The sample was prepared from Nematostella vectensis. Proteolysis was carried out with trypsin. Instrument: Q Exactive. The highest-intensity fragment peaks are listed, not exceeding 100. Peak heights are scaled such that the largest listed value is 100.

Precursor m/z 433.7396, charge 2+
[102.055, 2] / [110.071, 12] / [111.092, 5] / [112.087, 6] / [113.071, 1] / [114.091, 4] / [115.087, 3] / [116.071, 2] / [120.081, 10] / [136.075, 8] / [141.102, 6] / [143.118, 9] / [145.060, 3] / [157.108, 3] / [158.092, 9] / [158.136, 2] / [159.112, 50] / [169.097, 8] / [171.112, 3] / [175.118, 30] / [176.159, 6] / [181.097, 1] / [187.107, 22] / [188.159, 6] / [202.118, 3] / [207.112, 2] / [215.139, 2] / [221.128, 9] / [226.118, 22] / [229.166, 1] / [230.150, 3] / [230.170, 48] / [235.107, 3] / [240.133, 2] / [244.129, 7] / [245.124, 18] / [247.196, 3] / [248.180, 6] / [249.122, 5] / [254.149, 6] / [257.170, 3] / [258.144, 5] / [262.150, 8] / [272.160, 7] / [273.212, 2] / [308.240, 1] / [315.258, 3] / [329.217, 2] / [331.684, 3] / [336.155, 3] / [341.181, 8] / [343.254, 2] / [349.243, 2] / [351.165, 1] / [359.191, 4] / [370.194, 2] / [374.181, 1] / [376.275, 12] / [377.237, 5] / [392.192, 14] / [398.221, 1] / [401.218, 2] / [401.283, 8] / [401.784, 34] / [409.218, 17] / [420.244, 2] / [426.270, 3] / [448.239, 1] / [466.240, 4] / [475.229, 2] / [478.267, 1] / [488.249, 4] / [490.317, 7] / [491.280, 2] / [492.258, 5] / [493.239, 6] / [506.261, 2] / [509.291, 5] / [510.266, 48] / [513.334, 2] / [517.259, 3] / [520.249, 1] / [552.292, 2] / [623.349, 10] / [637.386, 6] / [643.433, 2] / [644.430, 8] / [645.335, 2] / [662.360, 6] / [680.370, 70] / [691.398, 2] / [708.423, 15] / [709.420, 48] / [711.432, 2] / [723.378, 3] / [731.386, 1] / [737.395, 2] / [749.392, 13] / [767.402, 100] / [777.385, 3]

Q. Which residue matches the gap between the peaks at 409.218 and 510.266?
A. The gap equals 101.048 and corresponds to threonine (T), which has a residue mass of 101.048.

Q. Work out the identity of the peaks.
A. 175.118 (y1), 262.150 (y2), 409.218 (y3), 510.266 (y4), 623.349 (y5), 680.370 (y6), 767.402 (y7), 187.107 (b2), 244.129 (b3), 157.108 (y1-H2O), 158.092 (y1-NH3), 245.124 (y2-NH3), 392.192 (y3-NH3), 492.258 (y4-H2O), 493.239 (y4-NH3), 662.360 (y6-H2O), 331.684 (y6-H2O++), 749.392 (y7-H2O), 169.097 (b2-H2O), 226.118 (b3-H2O), 159.112 (a2), 143.118 (internal GL-CO), 145.060 (internal SG), 171.112 (internal GL), 207.112 (internal FS-CO), 215.139 (internal LT), 221.128 (internal TF-CO), 235.107 (internal FS), 240.133 (internal SGL-H2O), 249.122 (internal TF), 254.149 (internal GLT-H2O), 258.144 (internal SGL), 272.160 (internal GLT), 336.155 (internal TFS), 359.191 (internal SGLT), 112.087 (imm. R-NH3), 120.081 (imm. F)

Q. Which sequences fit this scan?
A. VSGLTFSR (0.99)

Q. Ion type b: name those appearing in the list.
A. b2 and b3.

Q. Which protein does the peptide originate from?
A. Peptidase metallopeptidase domain-containing protein (NEMVEDRAFT_v1g15302, A7SCE7), residues 102 to 109.

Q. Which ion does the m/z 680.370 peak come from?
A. m/z 680.370 is due to y6, that is, the last 6 residues (GLTFSR), charge 1+.